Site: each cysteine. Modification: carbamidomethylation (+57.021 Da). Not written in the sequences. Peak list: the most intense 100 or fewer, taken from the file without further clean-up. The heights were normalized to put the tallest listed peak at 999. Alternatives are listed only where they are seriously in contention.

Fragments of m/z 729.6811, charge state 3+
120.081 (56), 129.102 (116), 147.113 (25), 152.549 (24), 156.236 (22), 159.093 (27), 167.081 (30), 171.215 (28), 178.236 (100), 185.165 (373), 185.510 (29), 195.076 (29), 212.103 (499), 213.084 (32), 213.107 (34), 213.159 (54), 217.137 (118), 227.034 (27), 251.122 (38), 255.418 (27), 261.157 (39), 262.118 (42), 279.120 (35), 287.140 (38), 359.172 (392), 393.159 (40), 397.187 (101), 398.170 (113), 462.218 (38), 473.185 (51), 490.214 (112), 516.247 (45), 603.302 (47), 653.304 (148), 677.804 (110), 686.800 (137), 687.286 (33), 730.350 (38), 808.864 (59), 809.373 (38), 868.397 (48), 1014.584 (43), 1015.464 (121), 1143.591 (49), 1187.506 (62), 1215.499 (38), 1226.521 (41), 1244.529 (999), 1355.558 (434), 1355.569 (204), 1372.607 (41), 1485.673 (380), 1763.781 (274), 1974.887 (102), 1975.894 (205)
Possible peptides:
- VIPNFMLQGGDFTNHN(-nh3)GTGGK (70%)
Measured neutral mass: 2186.021 Da
Peak annotations:
  1244.53 y13
  212.10 internal PN
  1355.56 y14-NH3
  359.17 internal PNF
  1485.67 y15
  185.17 a2
  1763.78 y17
  1975.89 y19 isotope
  653.30 y7
  686.80 y14++
  1015.46 y10
  129.10 y1-H2O
  490.21 internal PNFM
  677.80 y14-H2O++
  1974.89 y19
  1187.51 y12
  808.86 y16++
  120.08 imm F
  213.16 b2
  868.40 y9
  603.30 internal PNFML
  516.25 y6
  262.12 internal NF
  1226.52 y13-H2O
  1372.61 y14
  393.16 internal NFM
  261.16 y3
  251.12 internal FM-CO
  279.12 internal FM
  213.11 internal PN isotope
  147.11 y1

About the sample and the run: Species in the dataset: Spodoptera frugiperda and Trichoplusia ni. Sample details: strain: High Five; material: cells; extract: tryptic peptides, high pH reversed-phase prefractionated; method: MaxQuant Andromeda peak list, HCD FTMS. The protease used was trypsin. These are deconvoluted peaks, so an ion of higher charge, the precursor included, can appear at its 1+ m/z.